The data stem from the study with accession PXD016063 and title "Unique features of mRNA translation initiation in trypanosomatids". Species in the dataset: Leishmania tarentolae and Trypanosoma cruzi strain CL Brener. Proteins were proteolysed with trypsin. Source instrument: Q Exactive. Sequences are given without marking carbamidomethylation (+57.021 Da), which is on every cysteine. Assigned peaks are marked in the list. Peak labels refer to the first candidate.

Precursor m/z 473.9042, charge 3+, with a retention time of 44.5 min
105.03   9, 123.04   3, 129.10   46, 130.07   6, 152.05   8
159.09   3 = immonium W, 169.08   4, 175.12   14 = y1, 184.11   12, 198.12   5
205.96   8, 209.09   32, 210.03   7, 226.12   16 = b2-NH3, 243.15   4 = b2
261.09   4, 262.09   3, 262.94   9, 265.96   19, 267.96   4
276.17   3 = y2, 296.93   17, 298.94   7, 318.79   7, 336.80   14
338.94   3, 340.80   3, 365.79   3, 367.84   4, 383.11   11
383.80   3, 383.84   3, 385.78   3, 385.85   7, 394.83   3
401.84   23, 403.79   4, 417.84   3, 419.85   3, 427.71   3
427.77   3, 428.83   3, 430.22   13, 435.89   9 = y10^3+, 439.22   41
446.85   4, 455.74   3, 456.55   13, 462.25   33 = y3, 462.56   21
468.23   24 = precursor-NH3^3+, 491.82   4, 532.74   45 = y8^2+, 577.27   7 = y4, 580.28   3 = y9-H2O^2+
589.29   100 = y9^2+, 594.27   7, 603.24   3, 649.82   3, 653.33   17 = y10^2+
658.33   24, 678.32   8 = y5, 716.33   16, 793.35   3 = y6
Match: NKIDRDTDWTR (99%)
Modified residues: none; Molecular formula: C59H94N20O21; Precursor error: +0.4 ppm; Share of listed intensity explained: 38%; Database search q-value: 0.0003; Order taken from the database: D4-R5